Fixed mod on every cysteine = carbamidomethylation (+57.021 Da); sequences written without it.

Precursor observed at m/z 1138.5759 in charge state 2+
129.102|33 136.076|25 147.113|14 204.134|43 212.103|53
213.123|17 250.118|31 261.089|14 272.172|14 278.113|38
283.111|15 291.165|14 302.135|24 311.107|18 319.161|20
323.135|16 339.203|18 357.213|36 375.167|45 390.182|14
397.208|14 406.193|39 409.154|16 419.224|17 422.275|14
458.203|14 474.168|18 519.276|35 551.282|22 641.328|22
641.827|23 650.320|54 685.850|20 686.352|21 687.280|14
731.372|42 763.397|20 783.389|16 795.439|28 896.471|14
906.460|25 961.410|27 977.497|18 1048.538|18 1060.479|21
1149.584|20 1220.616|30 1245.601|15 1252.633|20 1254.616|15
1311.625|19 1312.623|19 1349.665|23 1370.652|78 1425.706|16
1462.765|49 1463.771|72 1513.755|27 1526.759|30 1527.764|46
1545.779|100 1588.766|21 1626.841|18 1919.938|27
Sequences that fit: {"KVEPNYPVEATAAE[+14.0157]IMLSDGK": "high, 90%"}
Mass error: -1.5 ppm
Matched intensity: 61%
Cleavages seen: 15 of 20
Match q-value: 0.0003
Peak labels:
147.11: y1+ +K
204.13: y2+ +G
319.16: y3+ +D
406.19: y4+ +S
519.28: y5+ +L
650.32: y6+ +M
763.40: y7+ +I
906.46: y8+ +E[+14.0157]
977.50: y9+ +A
1048.54: y10+ +A
1149.58: y11+ +T
1220.62: y12+ +A
1349.67: y13+ +E
1545.78: y15+ +PV
1919.94: y18+ +PNY
357.21: b3+ +KVE
731.37: b6+ +PNY
685.85: b13++
1513.76: b14+ +E[+14.0157]
1626.84: b15+ +I
129.10: y1-H2O+
302.14: y3-NH3+
1527.76: y15-H2O+
339.20: b3-H2O+
551.28: b5-NH3+
641.33: b12-H2O++
212.10: internal-PN
250.12: internal-NY-CO
278.11: internal-NY
375.17: internal-PNY
397.21: internal-PVEA
136.08: immonium Y
641.83: b12-H2O++ M+1
686.35: b13++ M+1

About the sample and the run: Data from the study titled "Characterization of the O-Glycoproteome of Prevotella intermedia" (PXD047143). Sample organism: Prevotella intermedia ATCC 25611 = DSM 20706. Sample conditions: strain: ATCC 25611. Digestion enzyme: trypsin. The mass spectrometer was Orbitrap Fusion Lumos.